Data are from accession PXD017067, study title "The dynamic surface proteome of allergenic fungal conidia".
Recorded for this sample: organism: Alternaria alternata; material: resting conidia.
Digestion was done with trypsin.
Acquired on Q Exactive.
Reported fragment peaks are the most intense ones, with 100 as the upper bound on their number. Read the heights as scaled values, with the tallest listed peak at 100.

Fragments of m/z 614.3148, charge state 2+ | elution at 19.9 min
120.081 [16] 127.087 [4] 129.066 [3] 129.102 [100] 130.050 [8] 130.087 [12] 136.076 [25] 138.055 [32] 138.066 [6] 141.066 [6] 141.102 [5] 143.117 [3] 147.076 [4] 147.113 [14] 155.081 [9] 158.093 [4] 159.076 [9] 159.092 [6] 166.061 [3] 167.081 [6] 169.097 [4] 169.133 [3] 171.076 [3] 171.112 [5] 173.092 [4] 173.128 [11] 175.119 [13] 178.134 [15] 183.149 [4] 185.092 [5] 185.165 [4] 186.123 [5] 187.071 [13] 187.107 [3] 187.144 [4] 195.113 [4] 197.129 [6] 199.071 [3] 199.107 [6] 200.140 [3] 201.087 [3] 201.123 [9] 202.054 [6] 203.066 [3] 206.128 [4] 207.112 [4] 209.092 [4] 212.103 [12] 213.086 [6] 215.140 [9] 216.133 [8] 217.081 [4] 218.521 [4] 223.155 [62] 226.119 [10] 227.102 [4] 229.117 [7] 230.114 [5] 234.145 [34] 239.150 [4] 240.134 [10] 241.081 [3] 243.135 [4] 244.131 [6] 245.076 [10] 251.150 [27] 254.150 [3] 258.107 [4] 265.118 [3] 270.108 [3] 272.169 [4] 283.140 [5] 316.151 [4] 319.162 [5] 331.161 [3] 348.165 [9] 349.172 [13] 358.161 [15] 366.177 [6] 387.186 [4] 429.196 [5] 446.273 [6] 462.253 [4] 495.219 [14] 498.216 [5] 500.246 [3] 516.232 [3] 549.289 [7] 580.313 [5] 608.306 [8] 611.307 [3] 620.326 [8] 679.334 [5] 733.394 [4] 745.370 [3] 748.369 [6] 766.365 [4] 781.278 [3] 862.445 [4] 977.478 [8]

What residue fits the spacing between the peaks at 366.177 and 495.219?
That is a gap of 129.042, so it matches glutamate (E) (residue mass 129.043).

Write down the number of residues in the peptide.
Residues: 11.

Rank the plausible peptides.
HIDEIASIDSK [0.99]

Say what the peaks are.
129.102 (y_1-18); 223.155 (a_2); 234.145 (y_2); 251.150 (b_2); 358.161 (int IDE); 147.113 (y_1); 495.219 (b_4); 349.172 (y_3); 130.087 (y_1-17); 348.165 (b_3-18); 216.133 (y_2-18); 608.306 (b_5); 620.326 (y_6); 977.478 (y_9); 549.289 (y_5); 366.177 (b_3); 748.369 (b_7-18); 580.313 (a_5); 429.196 (int DEIA); 679.334 (b_6); 316.151 (int SID); 766.365 (b_7); 862.445 (y_8); 462.253 (y_4); 387.186 (int ASID); 331.161 (y_3-18)